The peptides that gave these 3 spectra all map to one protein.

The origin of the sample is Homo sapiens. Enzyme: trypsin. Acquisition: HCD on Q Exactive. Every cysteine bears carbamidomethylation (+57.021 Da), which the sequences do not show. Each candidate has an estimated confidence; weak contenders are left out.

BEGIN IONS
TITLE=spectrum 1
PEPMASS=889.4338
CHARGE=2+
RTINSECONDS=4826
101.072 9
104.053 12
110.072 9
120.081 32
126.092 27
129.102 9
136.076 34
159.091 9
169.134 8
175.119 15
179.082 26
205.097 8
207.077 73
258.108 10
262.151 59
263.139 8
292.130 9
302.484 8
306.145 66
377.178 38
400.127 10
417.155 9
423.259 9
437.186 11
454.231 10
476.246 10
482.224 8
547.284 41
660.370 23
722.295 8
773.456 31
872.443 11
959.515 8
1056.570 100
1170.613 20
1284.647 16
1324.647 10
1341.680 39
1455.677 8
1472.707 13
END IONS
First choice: [+43.0058]-YVMGNNPADLLAVDSR
Confidence: 90%
Marked peaks: Imm-M 104.05, Imm-Y 136.08, y1 175.12, a1 179.08, b1 207.08, y2 262.15, b2 306.15, y3 377.18, MGNN internal 417.16, b3 437.19, y4 476.25, y5 547.28, y6 660.37, b6 722.30, y7 773.46, y9 959.52, y10 1056.57, y11 1170.61, y12 1284.65, y13-NH3 1324.65, y13 1341.68, y14 1472.71

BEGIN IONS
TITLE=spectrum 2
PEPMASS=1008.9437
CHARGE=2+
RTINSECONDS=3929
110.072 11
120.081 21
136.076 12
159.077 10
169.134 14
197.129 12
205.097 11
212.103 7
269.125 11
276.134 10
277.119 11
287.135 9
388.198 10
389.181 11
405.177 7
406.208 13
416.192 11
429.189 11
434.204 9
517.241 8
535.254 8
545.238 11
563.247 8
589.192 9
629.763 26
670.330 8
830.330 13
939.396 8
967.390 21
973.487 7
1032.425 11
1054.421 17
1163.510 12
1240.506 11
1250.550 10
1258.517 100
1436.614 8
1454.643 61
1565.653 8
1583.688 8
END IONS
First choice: SAAGFEPVPECSDGAIHSW
Confidence: 99%
Marked peaks: Imm-H 110.07, Imm-F 120.08, b2 159.08, PV-CO internal 169.13, PV internal 197.13, y1 205.10, b3-H2O 212.10, b4-H2O 269.13, AGF internal 276.13, FE internal 277.12, b4 287.14, AGFE internal 405.18, a5 406.21, b5-H2O 416.19, y3 429.19, b5 434.20, a6 535.25, b6-H2O 545.24, b6 563.25, PECSD internal 589.19, y11^2 629.76, y6 670.33, y9 1032.43, y11-H2O 1240.51, y11 1258.52, y13 1454.64, y14 1583.69

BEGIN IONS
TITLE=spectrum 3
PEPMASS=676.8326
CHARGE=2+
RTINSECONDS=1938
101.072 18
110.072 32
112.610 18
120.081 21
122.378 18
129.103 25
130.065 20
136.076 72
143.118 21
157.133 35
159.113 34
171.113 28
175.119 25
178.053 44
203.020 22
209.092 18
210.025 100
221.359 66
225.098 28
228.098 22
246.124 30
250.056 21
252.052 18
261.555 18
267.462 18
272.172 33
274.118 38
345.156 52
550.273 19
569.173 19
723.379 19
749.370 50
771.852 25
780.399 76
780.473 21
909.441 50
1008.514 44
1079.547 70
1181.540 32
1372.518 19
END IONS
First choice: SWAVEGPQPEPR
Confidence: 99%
Marked peaks: Imm-Q 101.07, y1 175.12, a2 246.12, y2 272.17, b2 274.12, b3 345.16, y6 723.38, y7 780.40, y8 909.44, y9 1008.51, y10 1079.55

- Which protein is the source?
  Desmoglein-1 (DSG1, Q02413).

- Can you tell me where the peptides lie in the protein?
  YVMGNNPADLLAVDSR (423-438), SAAGFEPVPECSDGAIHSW (579-597), SWAVEGPQPEPR (596-607).

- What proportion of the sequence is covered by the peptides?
  In residues: 45 of 1049, or 4%.